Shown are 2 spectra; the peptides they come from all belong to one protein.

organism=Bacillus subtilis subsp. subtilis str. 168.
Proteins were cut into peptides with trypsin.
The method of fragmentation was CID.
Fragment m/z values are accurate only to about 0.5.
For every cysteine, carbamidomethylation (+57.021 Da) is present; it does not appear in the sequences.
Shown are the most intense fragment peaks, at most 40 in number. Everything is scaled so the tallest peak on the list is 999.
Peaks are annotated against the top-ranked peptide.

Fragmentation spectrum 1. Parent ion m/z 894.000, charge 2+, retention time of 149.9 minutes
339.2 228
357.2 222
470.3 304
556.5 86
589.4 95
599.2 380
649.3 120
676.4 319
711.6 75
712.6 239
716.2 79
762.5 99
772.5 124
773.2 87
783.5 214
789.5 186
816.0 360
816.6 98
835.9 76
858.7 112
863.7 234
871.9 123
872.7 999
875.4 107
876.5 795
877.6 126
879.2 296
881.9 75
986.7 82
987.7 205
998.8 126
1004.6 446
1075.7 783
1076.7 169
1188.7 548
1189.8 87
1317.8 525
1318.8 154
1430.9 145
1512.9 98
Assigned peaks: 339.2: b3-18, 357.2: b3, 470.3: b4, 589.4: y5, 599.2: b5, 676.4: y6, 712.6: b6, 716.2: y13^2, 772.5: y7-17 or y14^2, 783.5: b7, 789.5: y7, 816.0: y15^2, 876.5: y8, 877.6: y8 isotope, 986.7: y9-18, 987.7: y9-17, 1004.6: y9, 1075.7: y10, 1076.7: y10 isotope, 1188.7: y11, 1189.8: y11 isotope, 1317.8: y12, 1318.8: y12 isotope, 1430.9: y13, 1512.9: b14
Likeliest peptide: [+43.0058]-LSLIELAQSISENAKK
Assignment confidence: 90%

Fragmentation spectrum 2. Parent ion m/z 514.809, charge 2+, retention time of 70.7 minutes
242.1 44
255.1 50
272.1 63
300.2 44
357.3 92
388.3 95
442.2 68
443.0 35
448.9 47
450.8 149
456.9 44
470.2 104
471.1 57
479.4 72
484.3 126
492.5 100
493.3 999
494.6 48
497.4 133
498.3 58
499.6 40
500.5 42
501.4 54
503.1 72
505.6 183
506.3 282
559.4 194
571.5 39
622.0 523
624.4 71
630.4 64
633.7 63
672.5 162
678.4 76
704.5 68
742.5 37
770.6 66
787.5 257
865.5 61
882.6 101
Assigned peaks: 242.1: b3, 357.3: b4, 388.3: y3, 450.8: y7^2, 470.2: b5, 479.4: y8^2, 505.6: p-18^2, 559.4: y4, 624.4: b6-17, 672.5: y5, 787.5: y6, 865.5: b8-17, 882.6: b8
Likeliest peptide: AGLDLK[+43.0058]QLK
Assignment confidence: 90%

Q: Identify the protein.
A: Dihydrolipoyllysine-residue acetyltransferase component of acetoin cleaving system (acoC, O31550).

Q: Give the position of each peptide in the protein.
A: AGLDLKQLK (130-138), LSLIELAQSISENAKK (285-300).

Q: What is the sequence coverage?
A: The coverage comes to 25 of 398 residues, or 6%.